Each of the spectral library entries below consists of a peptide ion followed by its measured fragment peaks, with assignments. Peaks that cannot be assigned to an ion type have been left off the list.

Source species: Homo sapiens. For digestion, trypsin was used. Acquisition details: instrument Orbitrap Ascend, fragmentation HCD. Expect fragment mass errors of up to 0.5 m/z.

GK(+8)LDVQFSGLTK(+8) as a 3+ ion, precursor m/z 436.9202
  mz: 137.09, intensity: 590, assignment: y1-18
  mz: 155.11, intensity: 162, assignment: y1
  mz: 194.11, intensity: 259, assignment: b2
  mz: 238.21, intensity: 238, assignment: y2-18
  mz: 256.11, intensity: 637, assignment: y2
  mz: 289.23, intensity: 192, assignment: b3-18
  mz: 307.24, intensity: 96, assignment: b3
  mz: 369.21, intensity: 157, assignment: y3
  mz: 422.23, intensity: 739, assignment: b4
  mz: 426.30, intensity: 556, assignment: y4
  mz: 503.28, intensity: 96, assignment: b5-18
  mz: 513.34, intensity: 978, assignment: y5
  mz: 521.32, intensity: 526, assignment: b5
  mz: 631.35, intensity: 75, assignment: b6-18
  mz: 632.38, intensity: 76, assignment: b6-17
  mz: 649.42, intensity: 147, assignment: b6
  mz: 660.41, intensity: 999, assignment: y6
  mz: 661.22, intensity: 117, assignment: y6 13C
Confidence: firm

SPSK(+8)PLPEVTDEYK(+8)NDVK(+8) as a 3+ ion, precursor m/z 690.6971
  mz: 155.11, intensity: 310, assignment: y1
  mz: 185.15, intensity: 570, assignment: b2
  mz: 237.13, intensity: 298, assignment: y2-17
  mz: 244.10, intensity: 341, assignment: a3
  mz: 254.10, intensity: 544, assignment: y2 or b3-18
  mz: 483.28, intensity: 350, assignment: y4
  mz: 726.74, intensity: 999, assignment: b13^2 or y12^2
  mz: 832.08, intensity: 415, assignment: y14^2
  mz: 909.06, intensity: 552, assignment: b16^2
  mz: 911.52, intensity: 350, assignment: y7
  mz: 1026.58, intensity: 473, assignment: y8
  mz: 1127.57, intensity: 604, assignment: y9
Confidence: firm

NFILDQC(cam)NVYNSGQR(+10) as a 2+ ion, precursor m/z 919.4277
  mz: 234.07, intensity: 600, assignment: a2
  mz: 262.07, intensity: 470, assignment: b2
  mz: 347.17, intensity: 62, assignment: a3
  mz: 357.20, intensity: 55, assignment: b3-18
  mz: 358.16, intensity: 128, assignment: b3-17
  mz: 370.22, intensity: 95, assignment: y3
  mz: 375.20, intensity: 770, assignment: b3
  mz: 457.19, intensity: 266, assignment: y4
  mz: 488.30, intensity: 80, assignment: b4
  mz: 571.26, intensity: 240, assignment: y5
  mz: 603.24, intensity: 82, assignment: b5
  mz: 713.45, intensity: 55, assignment: b6-18
  mz: 716.49, intensity: 68, assignment: y6-18
  mz: 734.40, intensity: 583, assignment: y6
  mz: 735.33, intensity: 55, assignment: y6 13C
  mz: 833.51, intensity: 156, assignment: y7
  mz: 947.46, intensity: 341, assignment: y8
  mz: 1104.61, intensity: 55, assignment: b9
  mz: 1107.52, intensity: 505, assignment: y9
  mz: 1218.59, intensity: 222, assignment: y10-17
  mz: 1235.56, intensity: 490, assignment: y10
  mz: 1333.55, intensity: 102, assignment: y11-17
  mz: 1350.61, intensity: 999, assignment: y11
  mz: 1351.48, intensity: 63, assignment: y11 13C
  mz: 1446.60, intensity: 78, assignment: y12-17
  mz: 1463.72, intensity: 957, assignment: y12
  mz: 1464.58, intensity: 56, assignment: y12 13C
  mz: 1576.70, intensity: 152, assignment: y13
Confidence: firm

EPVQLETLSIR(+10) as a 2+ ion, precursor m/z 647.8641
  mz: 185.04, intensity: 294, assignment: y1
  mz: 199.19, intensity: 162, assignment: a2
  mz: 209.12, intensity: 168, assignment: b2-18
  mz: 298.25, intensity: 153, assignment: y2 or a3
  mz: 385.19, intensity: 220, assignment: y3
  mz: 436.19, intensity: 336, assignment: b4-18
  mz: 454.14, intensity: 154, assignment: b4
  mz: 498.27, intensity: 193, assignment: y4
  mz: 567.43, intensity: 153, assignment: b5
  mz: 599.38, intensity: 479, assignment: y5
  mz: 728.47, intensity: 999, assignment: y6
  mz: 841.55, intensity: 818, assignment: y7
  mz: 969.69, intensity: 442, assignment: y8
  mz: 1068.68, intensity: 207, assignment: y9
Confidence: firm

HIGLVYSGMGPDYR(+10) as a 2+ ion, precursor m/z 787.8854
  mz: 136.02, intensity: 62, assignment: imm Y
  mz: 185.12, intensity: 68, assignment: y1
  mz: 223.09, intensity: 455, assignment: a2
  mz: 251.18, intensity: 286, assignment: b2
  mz: 290.15, intensity: 138, assignment: b3-18
  mz: 308.15, intensity: 59, assignment: b3
  mz: 348.19, intensity: 522, assignment: y2
  mz: 414.27, intensity: 101, assignment: b8^2
  mz: 421.17, intensity: 92, assignment: b4
  mz: 502.45, intensity: 72, assignment: b5-18
  mz: 520.24, intensity: 131, assignment: b5
  mz: 599.28, intensity: 71, assignment: y5-18
  mz: 805.44, intensity: 83, assignment: y7
  mz: 892.38, intensity: 205, assignment: y8
  mz: 1055.49, intensity: 383, assignment: y9
  mz: 1154.59, intensity: 239, assignment: y10
  mz: 1227.66, intensity: 101, assignment: b12
  mz: 1324.70, intensity: 999, assignment: y12
  mz: 1437.78, intensity: 125, assignment: y13
Confidence: firm